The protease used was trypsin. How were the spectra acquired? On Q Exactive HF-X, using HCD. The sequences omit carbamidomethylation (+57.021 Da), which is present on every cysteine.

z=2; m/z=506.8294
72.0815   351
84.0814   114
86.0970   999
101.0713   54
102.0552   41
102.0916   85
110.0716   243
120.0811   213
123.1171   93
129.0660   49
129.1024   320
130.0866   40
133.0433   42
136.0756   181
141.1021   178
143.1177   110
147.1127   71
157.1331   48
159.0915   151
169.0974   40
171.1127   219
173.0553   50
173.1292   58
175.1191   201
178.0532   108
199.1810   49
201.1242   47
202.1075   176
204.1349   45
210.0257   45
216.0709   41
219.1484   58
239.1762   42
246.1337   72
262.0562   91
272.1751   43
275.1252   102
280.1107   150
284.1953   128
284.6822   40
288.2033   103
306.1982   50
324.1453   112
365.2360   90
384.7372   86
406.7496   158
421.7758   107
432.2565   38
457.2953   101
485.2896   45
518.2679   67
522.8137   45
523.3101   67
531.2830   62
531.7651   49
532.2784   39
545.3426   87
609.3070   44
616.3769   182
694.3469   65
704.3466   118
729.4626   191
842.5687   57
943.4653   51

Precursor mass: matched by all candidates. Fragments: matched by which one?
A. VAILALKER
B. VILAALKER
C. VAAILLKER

Candidate A, VAILALKER. Matched b and y ion counts: 10 for A, 5 for B and 6 for C.

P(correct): 99%
Identified fragments: L/I immonium 86.0970 | V immonium 72.0815 | b2 171.1127 | y1 175.1191 | y6 729.4626 | y5 616.3769 | b3 284.1953 | K-NH3 immonium 84.0814 | a2 143.1177 | y7++ 421.7758 | y8++ 457.2953 | y6++ 365.2360 | y4 545.3426 | E immonium 102.0552 | y3 432.2565